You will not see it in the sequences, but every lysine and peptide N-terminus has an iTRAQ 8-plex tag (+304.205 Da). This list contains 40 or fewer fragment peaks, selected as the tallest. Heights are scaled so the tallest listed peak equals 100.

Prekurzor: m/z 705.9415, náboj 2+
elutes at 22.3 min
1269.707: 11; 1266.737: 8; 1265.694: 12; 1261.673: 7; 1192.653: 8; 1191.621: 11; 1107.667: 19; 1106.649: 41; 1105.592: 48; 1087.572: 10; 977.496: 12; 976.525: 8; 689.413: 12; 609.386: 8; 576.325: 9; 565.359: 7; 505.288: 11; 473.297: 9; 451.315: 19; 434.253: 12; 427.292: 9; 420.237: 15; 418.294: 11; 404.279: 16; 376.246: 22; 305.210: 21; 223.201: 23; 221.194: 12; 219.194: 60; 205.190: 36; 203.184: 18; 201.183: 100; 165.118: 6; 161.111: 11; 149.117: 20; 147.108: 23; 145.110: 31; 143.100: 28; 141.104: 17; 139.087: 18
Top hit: AEALIASK
Certainty: 90%
Formula: C49[13C]14H111N15[15N]2O18; Monoisotopic mass: 1409.8703 Da; Precursor mass error: -1.3 ppm; Share of listed intensity explained: 13%; Cleavages seen: 6 of 7; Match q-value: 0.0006; From protein: Aspartate aminotransferase (A0A3Q1GDW7); Position in protein: 81-88; Neutral mass: 1409.868 Da; Stretches of unproven order: A6-S7
Peak labels:
y_1: 451.315
y_3: 609.386
b_1: 376.246
b_2: 505.288
b_3: 576.325
b_4: 689.413
intact tag: 305.210

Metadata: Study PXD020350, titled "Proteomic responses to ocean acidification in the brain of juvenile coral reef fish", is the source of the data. The sample material stems from Acanthochromis polyacanthus. Conditions of this sample: material: whole brain; time: juvenile, 5 weeks old; extract: protein, tryptic peptides, SCX fractionated; mixed channels: control and elevated CO2 (short-term, long-term, inter-generational) for sensitive and tolerant parental phenotypes. Enzyme: trypsin. Spectrometer: Q Exactive HF.